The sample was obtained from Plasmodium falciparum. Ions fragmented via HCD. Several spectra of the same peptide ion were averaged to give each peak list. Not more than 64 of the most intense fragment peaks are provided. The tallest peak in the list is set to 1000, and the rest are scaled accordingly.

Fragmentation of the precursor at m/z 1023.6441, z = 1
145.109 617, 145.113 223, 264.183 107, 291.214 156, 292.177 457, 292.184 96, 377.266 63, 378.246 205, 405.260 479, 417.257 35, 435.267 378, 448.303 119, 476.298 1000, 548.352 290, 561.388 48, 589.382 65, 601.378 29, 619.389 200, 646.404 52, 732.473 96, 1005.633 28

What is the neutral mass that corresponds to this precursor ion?
1022.637 Da = 1 × (m/z − 1.00728).

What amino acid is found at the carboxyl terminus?
Lysine, K.

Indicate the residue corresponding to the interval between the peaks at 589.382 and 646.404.
Subtraction gives 57.022, which matches the residue mass of glycine (G) (57.021).

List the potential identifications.
(+144.10)-FLALGSK(+144.10) [confident, 99%]

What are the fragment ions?
291.214  y1
378.246  y2
435.267  y3
548.352  y4
619.389  y5
732.473  y6
292.177  b1
405.260  b2
476.298  b3
589.382  b4
646.404  b5
417.257  y3-18
601.378  y5-18
264.183  a1
377.266  a2
448.303  a3
561.388  a4
1005.633  prec-18
145.109  whole tag